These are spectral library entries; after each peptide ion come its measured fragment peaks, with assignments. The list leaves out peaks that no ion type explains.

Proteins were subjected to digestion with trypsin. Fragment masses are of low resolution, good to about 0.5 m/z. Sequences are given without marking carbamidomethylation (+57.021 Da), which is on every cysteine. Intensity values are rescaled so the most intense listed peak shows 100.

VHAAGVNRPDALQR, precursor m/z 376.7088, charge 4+
175.2	6	y1
268.2	11	b6++
303.2	41	y2
428.3	8	y7++
436.4	17	b5
485.4	100	y8++
509.4	16	b10++
545.0	89	b11++
Assignment confidence: confident

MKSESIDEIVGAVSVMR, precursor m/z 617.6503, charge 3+
260.1	10	b2
306.2	6	y2
405.3	18	y3
409.7	7	y8++
492.3	59	y4
493.4	6	y4 iso1
517.4	9	b9++
558.0	10	b10-H2O++
567.0	16	b10++
591.3	40	y5
592.3	14	y5 iso1
662.4	29	y6
663.5	5	y6 iso1
676.4	5	b6
680.5	7	b13++
719.4	100	y7
720.5	22	y7 iso1
723.7	13	b14++
818.5	23	y8
920.4	9	b8
1033.5	12	b9
1034.6	6	b9 iso1
Assignment confidence: confident